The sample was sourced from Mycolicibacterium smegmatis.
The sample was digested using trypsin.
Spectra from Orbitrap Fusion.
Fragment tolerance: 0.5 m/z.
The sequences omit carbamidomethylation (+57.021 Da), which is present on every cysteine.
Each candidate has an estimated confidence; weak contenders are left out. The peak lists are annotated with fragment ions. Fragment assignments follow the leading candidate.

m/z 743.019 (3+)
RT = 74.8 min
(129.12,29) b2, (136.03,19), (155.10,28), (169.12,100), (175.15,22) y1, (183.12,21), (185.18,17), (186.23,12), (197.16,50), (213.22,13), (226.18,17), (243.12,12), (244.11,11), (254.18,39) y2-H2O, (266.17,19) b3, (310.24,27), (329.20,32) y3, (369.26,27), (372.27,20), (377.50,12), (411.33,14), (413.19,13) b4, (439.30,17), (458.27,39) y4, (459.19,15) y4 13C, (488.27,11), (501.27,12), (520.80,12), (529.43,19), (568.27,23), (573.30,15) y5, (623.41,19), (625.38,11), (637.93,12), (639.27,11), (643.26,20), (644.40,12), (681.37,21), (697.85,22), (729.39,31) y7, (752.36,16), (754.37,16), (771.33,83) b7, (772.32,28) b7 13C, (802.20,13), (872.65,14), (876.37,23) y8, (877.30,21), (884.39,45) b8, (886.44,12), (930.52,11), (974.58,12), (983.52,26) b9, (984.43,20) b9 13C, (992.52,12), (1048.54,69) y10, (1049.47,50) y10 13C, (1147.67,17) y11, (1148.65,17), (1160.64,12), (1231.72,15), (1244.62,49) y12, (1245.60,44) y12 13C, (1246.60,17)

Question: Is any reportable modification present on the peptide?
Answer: None.

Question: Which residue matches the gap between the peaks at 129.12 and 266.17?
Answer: Measured gap 137.05 versus residue mass 137.06: a match to histidine (H).

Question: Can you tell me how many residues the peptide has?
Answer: It contains 21 residues.

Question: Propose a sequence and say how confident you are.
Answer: AGHFDNEIVPVGDFGVDEGPR [99%]

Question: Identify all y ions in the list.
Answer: y1, y3, y4, y5, y7, y8, y10, y11 and y12.